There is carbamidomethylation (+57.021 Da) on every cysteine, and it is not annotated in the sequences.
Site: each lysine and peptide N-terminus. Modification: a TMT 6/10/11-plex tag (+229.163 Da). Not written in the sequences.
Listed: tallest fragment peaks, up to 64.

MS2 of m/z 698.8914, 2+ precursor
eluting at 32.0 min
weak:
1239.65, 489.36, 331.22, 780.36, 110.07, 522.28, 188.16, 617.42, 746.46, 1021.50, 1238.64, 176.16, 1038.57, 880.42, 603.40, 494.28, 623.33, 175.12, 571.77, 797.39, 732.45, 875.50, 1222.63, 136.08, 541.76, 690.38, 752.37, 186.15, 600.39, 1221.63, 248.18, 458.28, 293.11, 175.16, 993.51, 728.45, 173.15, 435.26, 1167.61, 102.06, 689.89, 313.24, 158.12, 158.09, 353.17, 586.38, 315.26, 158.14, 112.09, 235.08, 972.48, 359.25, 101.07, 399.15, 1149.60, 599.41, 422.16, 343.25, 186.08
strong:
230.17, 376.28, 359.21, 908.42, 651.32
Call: EYEEQIK
Probability: 0.50
Not ruled out: EYEEQLK - 0.50
Observed mass: 1395.768 Da
Ions assigned under the best match: 101.07: imm(Q); 102.06: imm(E); 136.08: imm(Y); 230.17: cleaved tag; 293.11: internal YE; 331.22: a1; 359.21: b1; 359.25: y1-NH3; 376.28: y1; 422.16: internal YEE; 489.36: y2; 494.28: a2; 522.28: b2; 599.41: y3-H2O; 600.39: y3-NH3; 617.42: y3; 623.33: a3; 651.32: b3; 689.89: parent-H2O^2; 728.45: y4-H2O; 746.46: y4; 752.37: a4; 780.36: b4; 875.50: y5; 880.42: a5; 908.42: b5; 993.51: a6; 1021.50: b6; 1038.57: y6

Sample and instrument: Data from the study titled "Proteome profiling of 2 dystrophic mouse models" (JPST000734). The sample comes from Mus musculus. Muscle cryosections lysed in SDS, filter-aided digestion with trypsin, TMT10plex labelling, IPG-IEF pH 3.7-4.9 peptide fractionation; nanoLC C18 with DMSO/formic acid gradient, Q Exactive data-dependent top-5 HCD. Sample details: strain: C57BL/6 background; material: tibialis anterior muscle; health: mixed: healthy and Duchenne muscular dystrophy models; time: 16 weeks of age; multiplexed genotypes: wild type, mdx, mdx52 (3 mice each); fraction: IEF fraction 34. Peptides were produced with trypsin as the protease. Fragment spectra were generated by HCD and measured on Q Exactive.